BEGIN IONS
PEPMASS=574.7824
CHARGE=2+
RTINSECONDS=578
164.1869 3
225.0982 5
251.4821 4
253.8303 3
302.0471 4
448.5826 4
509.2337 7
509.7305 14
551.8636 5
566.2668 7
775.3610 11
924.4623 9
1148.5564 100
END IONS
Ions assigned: 225.0982 -> b2; 509.2337 -> b8++; 566.2668 -> parent-NH3++; 775.3610 -> b6; 924.4623 -> y7; 1148.5564 -> parent
ID: SHQREHQNI, probability 90%
Formula: C46H73N19O16
Theoretical neutral mass: 1147.5483 Da
Bond coverage: 3 of 8
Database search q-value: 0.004
Protein's organism: Homo sapiens
Measured neutral mass: 1147.550 Da

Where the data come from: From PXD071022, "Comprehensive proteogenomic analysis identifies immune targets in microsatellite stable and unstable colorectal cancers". The origin of the sample is Homo sapiens. Conditions of this sample: material: primary tumor tissue (colon); clinical group: colorectal adenocarcinoma; extract: HLA class I peptides (W6/32 immunoprecipitation). The peptides were measured without protease digestion. The measurements were made on Orbitrap Ascend.